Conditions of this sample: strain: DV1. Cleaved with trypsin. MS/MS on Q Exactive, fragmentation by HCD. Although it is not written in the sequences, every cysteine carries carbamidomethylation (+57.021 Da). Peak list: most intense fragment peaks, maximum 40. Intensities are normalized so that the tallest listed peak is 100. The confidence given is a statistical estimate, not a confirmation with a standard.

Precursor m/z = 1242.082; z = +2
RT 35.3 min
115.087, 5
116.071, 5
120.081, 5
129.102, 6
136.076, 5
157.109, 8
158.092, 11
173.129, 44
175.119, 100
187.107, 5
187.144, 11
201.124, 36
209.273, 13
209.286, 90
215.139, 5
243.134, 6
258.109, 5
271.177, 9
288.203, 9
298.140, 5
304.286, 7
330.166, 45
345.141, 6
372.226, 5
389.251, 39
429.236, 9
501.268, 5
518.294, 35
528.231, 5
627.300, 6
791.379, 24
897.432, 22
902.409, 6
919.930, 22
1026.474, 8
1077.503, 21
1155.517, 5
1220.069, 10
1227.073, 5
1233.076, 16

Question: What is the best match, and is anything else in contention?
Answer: SLEVSEQEAAQREESYEETIR
ID confidence: secure, 99%
Alternative assignments: none

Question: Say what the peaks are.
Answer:
ion	m/z
immonium Y	136.076
y1-18	157.109
y1-17	158.092
a2	173.129
y1	175.119
int(VS)	187.107
int(TI-28)	187.144
b2	201.124
int(TI)	215.139
int(LE)	243.134
int(EQ)	258.109
y2-17	271.177
y2	288.203
b3	330.166
int(SEQ)	345.141
y3-17	372.226
y3	389.251
b4	429.236
y4-17	501.268
y4	518.294
b6-18	627.300
y13^2	791.379
y7	897.432
b8	902.409
y15^2	919.930
y8	1026.474
y18^2	1077.503
y9	1155.517
p-18^2	1233.076

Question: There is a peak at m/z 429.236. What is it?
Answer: Ion: b4. m/z: 429.236. Corresponds to the first 4 residues (SLEV), charge 1+.

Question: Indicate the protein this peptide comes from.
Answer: Tropomyosin (A0A1I8H8N3), residues 334 to 354 (shared; other genes: 4).

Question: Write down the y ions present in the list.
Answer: y1, y2, y3, y4, y7, y8, y9, y13, y15 and y18.